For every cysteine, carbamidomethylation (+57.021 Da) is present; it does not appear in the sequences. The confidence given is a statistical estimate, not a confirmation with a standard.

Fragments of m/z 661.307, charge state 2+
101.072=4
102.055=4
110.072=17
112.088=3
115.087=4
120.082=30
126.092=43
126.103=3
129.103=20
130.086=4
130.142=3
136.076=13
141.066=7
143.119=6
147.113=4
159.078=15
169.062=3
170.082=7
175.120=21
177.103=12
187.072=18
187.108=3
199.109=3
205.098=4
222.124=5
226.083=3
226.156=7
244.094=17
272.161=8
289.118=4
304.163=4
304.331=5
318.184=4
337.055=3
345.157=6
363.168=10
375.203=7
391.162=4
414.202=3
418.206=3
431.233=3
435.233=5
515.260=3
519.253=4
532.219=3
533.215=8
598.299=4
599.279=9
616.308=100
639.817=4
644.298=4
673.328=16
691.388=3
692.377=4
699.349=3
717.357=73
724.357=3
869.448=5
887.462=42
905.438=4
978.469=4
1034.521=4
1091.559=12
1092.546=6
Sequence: GEGFK[Malonyl]TPTNER, 99%
Modifications: malonylation on K5; Elemental formula: C55H84N16O22; Intensity explained: 52%; Bond coverage: 9 of 10; Measured neutral mass: 1320.599 Da
Labelled peaks:
102.055 E immonium
112.088 R-NH3 immonium
120.082 F immonium
159.078 a2
169.062 b2-H2O
175.120 y1
177.103 int GF-CO
187.072 b2
199.109 int TP
205.098 int GF
226.083 b3-H2O
244.094 b3
304.163 y2
363.168 a4
391.162 b4
414.202 int TPTN
418.206 y3
519.253 y4
598.299 y5-H2O
599.279 y5-NH3
616.308 y5
699.349 y6-H2O
717.357 y6

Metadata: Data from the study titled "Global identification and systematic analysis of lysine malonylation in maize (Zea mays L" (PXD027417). The sample originates from Zea mays. Experimental condition: strain: Qingnong-11; material: young leaves; time: four-leaf stage; setting: greenhouse, 25 °C; extract: anti-malonyllysine antibody enrichment of tryptic peptides. Cleavage enzyme: trypsin. The spectra come from Q Exactive Plus, and fragmentation was by HCD.